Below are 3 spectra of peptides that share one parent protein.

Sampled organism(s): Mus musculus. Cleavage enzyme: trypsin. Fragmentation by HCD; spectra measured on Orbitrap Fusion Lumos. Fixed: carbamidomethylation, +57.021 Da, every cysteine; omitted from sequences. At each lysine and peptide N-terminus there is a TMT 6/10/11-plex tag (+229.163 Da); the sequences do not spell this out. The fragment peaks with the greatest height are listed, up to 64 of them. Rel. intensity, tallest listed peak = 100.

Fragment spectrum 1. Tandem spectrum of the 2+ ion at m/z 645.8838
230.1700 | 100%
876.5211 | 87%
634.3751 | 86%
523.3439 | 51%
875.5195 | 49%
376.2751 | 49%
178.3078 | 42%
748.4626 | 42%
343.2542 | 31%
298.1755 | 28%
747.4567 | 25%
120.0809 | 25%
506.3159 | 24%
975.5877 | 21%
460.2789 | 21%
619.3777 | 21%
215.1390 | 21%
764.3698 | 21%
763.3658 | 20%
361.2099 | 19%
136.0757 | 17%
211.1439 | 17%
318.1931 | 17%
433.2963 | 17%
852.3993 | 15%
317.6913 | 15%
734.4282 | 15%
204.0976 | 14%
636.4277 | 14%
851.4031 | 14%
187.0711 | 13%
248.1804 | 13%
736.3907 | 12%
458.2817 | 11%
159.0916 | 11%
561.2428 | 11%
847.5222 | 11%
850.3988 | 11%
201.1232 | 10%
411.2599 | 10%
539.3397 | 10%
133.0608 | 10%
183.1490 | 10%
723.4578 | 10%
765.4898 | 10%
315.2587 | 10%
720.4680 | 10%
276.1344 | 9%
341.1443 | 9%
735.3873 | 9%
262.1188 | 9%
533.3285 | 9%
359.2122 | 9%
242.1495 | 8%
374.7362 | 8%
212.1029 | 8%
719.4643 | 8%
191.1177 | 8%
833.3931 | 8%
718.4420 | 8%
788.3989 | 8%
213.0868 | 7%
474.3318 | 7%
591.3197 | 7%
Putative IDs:
1. IYQLQVLAN: almost certain, 99%
Peak labels: 133.0608 -> y1; 136.0757 -> Imm-Y; 187.0711 -> y2-NH3; 204.0976 -> y2; 230.1700 -> whole tag; 315.2587 -> a1; 343.2542 -> b1; 506.3159 -> b2; 634.3751 -> b3; 719.4643 -> a4; 747.4567 -> b4; 847.5222 -> a5; 875.5195 -> b5

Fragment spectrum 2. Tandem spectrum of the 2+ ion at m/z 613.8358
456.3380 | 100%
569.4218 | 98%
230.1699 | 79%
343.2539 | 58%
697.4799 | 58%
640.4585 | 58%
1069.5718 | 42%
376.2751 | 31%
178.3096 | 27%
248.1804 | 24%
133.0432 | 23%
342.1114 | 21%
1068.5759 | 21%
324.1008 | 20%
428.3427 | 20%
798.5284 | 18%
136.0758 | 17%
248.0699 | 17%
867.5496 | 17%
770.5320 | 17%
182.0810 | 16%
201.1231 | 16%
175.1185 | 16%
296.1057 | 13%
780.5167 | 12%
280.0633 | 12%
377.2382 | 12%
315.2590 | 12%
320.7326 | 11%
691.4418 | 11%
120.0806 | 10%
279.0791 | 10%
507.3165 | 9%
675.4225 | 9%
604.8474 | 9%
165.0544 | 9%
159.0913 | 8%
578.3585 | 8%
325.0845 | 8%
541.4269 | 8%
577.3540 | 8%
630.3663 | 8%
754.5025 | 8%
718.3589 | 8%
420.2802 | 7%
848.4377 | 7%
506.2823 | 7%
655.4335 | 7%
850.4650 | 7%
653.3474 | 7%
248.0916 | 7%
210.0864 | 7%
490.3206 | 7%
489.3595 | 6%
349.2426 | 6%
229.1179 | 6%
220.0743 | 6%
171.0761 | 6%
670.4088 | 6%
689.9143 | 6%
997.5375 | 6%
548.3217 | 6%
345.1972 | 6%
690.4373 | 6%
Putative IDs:
1. LIIAGTSCY: almost certain, 99%
Peak labels: 133.0432 -> Imm-C(cam); 136.0758 -> Imm-Y; 182.0810 -> y1; 220.0743 -> internal SC-CO; 230.1699 -> whole tag; 248.0699 -> internal SC; 315.2590 -> a1; 324.1008 -> y2-H2O; 342.1114 -> y2; 343.2539 -> b1; 428.3427 -> a2; 456.3380 -> b2; 541.4269 -> a3; 569.4218 -> b3; 640.4585 -> b4; 697.4799 -> b5; 770.5320 -> a6; 780.5167 -> b6-H2O; 798.5284 -> b6; 867.5496 -> b7-H2O

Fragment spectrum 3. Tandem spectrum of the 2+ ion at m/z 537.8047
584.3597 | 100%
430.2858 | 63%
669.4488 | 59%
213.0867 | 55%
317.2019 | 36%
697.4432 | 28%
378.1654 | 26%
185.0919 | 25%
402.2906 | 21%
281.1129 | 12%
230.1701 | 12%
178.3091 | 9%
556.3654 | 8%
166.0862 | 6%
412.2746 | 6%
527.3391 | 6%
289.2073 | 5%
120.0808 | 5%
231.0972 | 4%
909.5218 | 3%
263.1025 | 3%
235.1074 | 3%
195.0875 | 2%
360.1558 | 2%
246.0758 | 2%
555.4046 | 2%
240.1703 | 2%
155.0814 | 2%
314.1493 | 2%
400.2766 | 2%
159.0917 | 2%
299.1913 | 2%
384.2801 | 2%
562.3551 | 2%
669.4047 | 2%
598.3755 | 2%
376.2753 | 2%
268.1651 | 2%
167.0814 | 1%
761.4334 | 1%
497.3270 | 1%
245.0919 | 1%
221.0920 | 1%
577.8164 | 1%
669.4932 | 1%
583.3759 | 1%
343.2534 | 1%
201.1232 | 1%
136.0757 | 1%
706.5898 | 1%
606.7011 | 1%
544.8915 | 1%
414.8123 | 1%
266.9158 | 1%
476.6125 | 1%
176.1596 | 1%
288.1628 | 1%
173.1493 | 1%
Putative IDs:
1. SLPGLPDF: almost certain, 99%
Peak labels: 120.0808 -> Imm-F; 155.0814 -> internal PG; 166.0862 -> y1; 185.0919 -> internal PD-CO; 213.0867 -> internal PD; 230.1701 -> whole tag; 263.1025 -> y2-H2O; 268.1651 -> internal LPG; 281.1129 -> y2; 289.2073 -> a1; 317.2019 -> b1; 360.1558 -> y3-H2O; 378.1654 -> y3; 402.2906 -> a2; 412.2746 -> b2-H2O; 430.2858 -> b2; 527.3391 -> b3; 556.3654 -> a4; 584.3597 -> b4; 669.4488 -> a5; 697.4432 -> b5; 909.5218 -> b7

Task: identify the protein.
Serine hydroxymethyltransferase, cytosolic (Shmt1, P50431).

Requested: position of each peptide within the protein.
LIIAGTSCY (191-199), IYQLQVLAN (320-328), SLPGLPDF (471-478).

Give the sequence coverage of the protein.
In residues: 26 of 478, or 5%.